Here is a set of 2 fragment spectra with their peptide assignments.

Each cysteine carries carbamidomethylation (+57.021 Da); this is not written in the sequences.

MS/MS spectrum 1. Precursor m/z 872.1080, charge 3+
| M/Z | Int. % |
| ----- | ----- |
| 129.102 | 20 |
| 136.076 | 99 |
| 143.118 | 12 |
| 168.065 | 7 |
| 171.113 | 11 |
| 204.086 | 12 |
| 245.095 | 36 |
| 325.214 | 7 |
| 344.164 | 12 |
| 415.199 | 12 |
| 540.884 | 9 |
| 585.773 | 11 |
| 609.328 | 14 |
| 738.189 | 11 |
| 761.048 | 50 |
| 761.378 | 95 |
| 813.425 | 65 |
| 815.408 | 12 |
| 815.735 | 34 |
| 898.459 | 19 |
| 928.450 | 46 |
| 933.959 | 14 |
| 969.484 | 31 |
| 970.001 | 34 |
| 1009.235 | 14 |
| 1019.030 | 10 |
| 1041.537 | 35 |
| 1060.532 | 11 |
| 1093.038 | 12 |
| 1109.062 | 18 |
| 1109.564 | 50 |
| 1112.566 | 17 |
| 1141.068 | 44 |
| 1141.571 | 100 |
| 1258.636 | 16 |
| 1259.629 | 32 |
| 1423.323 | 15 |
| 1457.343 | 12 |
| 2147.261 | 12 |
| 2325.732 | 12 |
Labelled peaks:
| m/z | ion |
|---|---|
| 136.076 | imm. Y |
| 143.118 | a2 |
| 171.113 | b2 |
| 245.095 | int(PM[Oxidation]) |
| 344.164 | int(PM[Oxidation]V) |
| 415.199 | int(PM[Oxidation]VA) |
| 609.328 | y5 |
| 761.048 | y21(3+) |
| 761.378 | y21(3+)+i |
| 813.425 | y7 |
| 898.459 | y16(2+) |
| 928.450 | y8 |
| 933.959 | y17(2+) |
| 969.484 | y18(2+) |
| 1019.030 | y19(2+) |
| 1041.537 | y9 |
| 1109.062 | y21-64(2+) |
| 1112.566 | y10 |
| 1141.068 | y21(2+) |
| 1141.571 | y21(2+)+i |
| 1259.629 | y11 |
Best match: VAYPM[Oxidation]VAAYSASKFALDGFFSSIR
Assignment confidence: confident
Explained intensity: 71%
Order not shown by the fragments: V1-A2, P4-M5, Y9-K13, G18-F19, F20-R24

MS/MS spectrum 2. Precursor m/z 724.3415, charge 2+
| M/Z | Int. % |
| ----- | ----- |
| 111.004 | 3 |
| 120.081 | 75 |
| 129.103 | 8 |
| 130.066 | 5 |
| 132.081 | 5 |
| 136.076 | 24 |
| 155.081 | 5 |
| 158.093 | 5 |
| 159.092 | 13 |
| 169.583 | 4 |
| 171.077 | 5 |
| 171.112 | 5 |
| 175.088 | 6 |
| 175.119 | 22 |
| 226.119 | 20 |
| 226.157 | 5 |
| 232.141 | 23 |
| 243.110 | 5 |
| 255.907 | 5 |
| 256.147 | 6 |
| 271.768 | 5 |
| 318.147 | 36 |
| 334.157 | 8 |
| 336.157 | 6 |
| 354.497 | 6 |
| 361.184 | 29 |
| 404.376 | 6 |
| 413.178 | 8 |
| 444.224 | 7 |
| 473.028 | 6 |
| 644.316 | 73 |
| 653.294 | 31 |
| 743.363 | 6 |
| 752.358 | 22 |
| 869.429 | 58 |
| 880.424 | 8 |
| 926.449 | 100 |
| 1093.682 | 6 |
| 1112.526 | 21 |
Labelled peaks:
| m/z | ion |
|---|---|
| 120.081 | imm. F |
| 155.081 | int(GP) |
| 158.093 | y1-17 |
| 159.092 | imm. W |
| 171.077 | b2-18 |
| 175.119 | y1 |
| 226.119 | int(PQ) |
| 232.141 | y2 |
| 318.147 | b3-18 |
| 334.157 | int(FW) |
| 336.157 | b3 |
| 361.184 | y3 |
| 644.316 | y5 |
| 869.429 | y7 |
| 926.449 | y8 |
| 1112.526 | y9 |
Best match: STFWGPQPWEGR
Assignment confidence: confident
Explained intensity: 72%
Order not shown by the fragments: S1-F3, P6-Q7, P8-W9

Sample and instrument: The sample material stems from Homo sapiens. The digest was prepared with trypsin. The data were collected using HCD fragmentation.